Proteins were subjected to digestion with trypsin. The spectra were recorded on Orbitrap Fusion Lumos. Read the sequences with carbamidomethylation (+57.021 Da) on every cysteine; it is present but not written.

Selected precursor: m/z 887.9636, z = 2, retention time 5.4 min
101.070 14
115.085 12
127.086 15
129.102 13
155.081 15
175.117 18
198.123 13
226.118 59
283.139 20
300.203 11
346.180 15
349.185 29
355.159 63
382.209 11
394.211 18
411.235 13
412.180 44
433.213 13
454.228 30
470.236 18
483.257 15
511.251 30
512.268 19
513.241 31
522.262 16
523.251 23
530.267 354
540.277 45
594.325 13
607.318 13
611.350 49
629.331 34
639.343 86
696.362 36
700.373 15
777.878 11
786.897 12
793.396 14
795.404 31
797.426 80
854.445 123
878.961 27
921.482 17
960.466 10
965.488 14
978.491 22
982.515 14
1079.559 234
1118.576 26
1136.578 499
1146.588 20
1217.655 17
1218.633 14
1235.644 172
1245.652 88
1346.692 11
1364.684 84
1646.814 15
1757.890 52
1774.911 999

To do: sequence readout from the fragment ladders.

Converting the precursor at m/z 887.9636 (2+) to neutral mass gives 1773.913 Da.

y series from the C-terminal end, starting value H2O + H+ (19.018):
y1 175.117: +156.099 = R
y 346.180: +171.063 = maybe G + N; order not shown
y 433.213: +87.033 = S
y 530.267: +97.054 = P
y 629.331: +99.064 = V
y 700.373: +71.042 = A
y 797.426: +97.053 = P
y 854.445: +57.019 = G
y 982.515: +128.070 = Q
y 1079.559: +97.044 = P
y 1136.578: +57.019 = G
y 1235.644: +99.066 = V
y 1364.684: +129.040 = E
y 1646.814: +282.130 = a stretch of undetermined residues
Gap from the last y ion to MH+: 128.11 = K

b-ion ladder, read starting at the N-terminus, from a single proton (1.007):
b 411.235: +410.228 = a stretch of undetermined residues
b 540.277: +129.042 = E
b 639.343: +99.066 = V
b 696.362: +57.019 = G
b 921.482: +225.120 = maybe P + Q; order not shown
b 978.491: +57.009 = G
b 1146.588: +168.097 = maybe A + P; order not shown
b 1245.652: +99.064 = V

Reading, N- to C-terminus: K[282.130 Da]EVGPQGPAVPS[171.063 Da]R (unresolved stretches are given as masses).

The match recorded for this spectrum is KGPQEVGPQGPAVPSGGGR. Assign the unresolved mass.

- GPQ: calculated 282.133, observed 282.130
- GGG: calculated 171.064, observed 171.063
The whole peptide comes to 1773.912 Da, against 1773.913 measured.

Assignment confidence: secure, 99%
Marked peaks:
  101.07 Q immonium
  127.09 int GP-CO
  155.08 int GP
  175.12 y(1)
  198.12 int PQ-CO
  226.12 int PQ
  283.14 int GPQ
  346.18 y(4)
  355.16 int PQE
  382.21 int VGPQ
  394.21 b(4)-NH3
  411.24 b(4)
  412.18 int GPQE
  433.21 y(5)
  454.23 int PQEV
  511.25 int PQEVG
  513.24 y(6)-NH3
  522.26 b(5)-H2O
  523.25 b(5)-NH3
  530.27 y(6)
  540.28 b(5)
  611.35 a(6)
  629.33 y(7)
  639.34 b(6)
  696.36 b(7)
  700.37 y(8)
  786.90 y(17)-NH3++
  795.40 y(17)++
  797.43 y(9)
  854.45 y(10)
  878.96 precursor-H2O++
  921.48 b(9)
  965.49 y(11)-NH3
  978.49 b(10)
  982.52 y(11)
  1079.56 y(12)
  1118.58 y(13)-H2O
  1136.58 y(13)
  1146.59 b(12)
  1217.66 a(13)
  1218.63 y(14)-NH3
  1235.64 y(14)
  1245.65 b(13)
  1346.69 y(15)-H2O
  1364.68 y(15)
  1646.81 y(18)
  1774.91 precursor